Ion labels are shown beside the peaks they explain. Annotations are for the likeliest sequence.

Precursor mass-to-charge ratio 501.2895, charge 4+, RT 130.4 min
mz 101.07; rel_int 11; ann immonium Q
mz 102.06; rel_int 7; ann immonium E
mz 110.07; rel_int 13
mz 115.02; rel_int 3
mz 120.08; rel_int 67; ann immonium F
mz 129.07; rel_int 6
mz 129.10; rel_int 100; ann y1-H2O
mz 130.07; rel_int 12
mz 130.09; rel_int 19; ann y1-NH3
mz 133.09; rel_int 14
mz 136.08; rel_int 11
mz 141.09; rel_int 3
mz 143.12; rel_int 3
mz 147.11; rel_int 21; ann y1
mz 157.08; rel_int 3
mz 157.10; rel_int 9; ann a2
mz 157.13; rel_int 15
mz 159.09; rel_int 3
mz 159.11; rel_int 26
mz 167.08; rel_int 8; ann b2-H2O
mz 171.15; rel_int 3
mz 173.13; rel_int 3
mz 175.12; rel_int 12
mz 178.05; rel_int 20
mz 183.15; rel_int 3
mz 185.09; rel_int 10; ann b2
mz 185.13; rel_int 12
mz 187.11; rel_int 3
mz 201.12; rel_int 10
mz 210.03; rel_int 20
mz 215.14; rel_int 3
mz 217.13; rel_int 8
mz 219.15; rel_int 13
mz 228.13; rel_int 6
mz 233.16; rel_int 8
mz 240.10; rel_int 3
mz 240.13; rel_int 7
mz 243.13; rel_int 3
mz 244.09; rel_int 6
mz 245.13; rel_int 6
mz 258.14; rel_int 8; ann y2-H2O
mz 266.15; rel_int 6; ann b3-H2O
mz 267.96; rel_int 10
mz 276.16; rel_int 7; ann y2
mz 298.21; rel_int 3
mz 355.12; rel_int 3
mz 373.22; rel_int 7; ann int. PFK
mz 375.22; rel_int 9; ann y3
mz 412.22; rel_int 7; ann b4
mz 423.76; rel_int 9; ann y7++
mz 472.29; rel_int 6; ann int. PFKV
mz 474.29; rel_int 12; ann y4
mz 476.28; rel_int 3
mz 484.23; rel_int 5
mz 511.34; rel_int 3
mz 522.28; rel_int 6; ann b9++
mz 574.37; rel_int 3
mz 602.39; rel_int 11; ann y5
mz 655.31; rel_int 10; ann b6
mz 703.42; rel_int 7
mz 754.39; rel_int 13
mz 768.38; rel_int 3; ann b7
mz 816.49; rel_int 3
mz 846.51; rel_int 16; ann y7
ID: PSVQQDIKFLPFKVVEK - 99%
Modified residues: none
Elemental formula: C95H152N22O25
Precursor mass error: -0.5 ppm
Matched intensity: 54%
Backbone bonds with an ion: 11 of 16
Protein's organism: Homo sapiens
Order taken from the database: P1-S2, V3-Q4, Q5-D6, K8-F9, P11-F12

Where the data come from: The biological material was derived from Homo sapiens. Sample details: material: peripheral blood mononuclear cells; treatment: inflammatory stimulation; extract: cytoplasmic protein fraction; method: Q Exactive, shotgun LC-MS/MS. Ions fragmented via HCD.